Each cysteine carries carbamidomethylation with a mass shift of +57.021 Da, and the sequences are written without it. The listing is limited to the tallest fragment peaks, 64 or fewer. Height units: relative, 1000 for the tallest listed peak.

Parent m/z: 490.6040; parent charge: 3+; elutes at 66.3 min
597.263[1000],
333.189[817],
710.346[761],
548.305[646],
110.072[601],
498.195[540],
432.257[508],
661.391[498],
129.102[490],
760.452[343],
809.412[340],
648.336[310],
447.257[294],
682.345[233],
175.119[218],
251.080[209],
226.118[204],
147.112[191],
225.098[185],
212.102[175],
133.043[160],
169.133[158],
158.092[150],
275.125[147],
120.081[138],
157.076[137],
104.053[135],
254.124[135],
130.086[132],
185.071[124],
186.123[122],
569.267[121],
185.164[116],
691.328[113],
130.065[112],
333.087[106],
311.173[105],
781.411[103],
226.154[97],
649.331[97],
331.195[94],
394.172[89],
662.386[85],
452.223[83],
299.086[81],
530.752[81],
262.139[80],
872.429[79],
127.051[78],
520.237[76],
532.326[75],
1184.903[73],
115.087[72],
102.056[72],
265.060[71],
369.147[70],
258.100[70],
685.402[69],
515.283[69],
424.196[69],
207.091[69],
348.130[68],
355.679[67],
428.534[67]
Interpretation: RD(-18.01)DEVIVLTGKDK [medium] or RDD(-18.01)EVIVLTGKDK [very low]
The fragments leave the site open.
Marked peaks for the leading candidate:
m/z 102.056: imm. E
m/z 129.102: y1-H2O
m/z 130.086: y1-NH3
m/z 147.112: y1
m/z 186.123: int. GK
m/z 254.124: b2
m/z 262.139: y2
m/z 331.195: y6²⁺
m/z 355.679: b6²⁺
m/z 369.147: b3
m/z 447.257: y4
m/z 498.195: b4
m/z 548.305: y5
m/z 569.267: a5
m/z 597.263: b5
m/z 648.336: y12-H2O²⁺
m/z 661.391: y6
m/z 682.345: a6
m/z 710.346: b6
m/z 760.452: y7
m/z 809.412: b7

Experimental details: Peptides were produced with trypsin as the protease. The mass spectrometer used was Q Exactive, with HCD as the fragmentation method.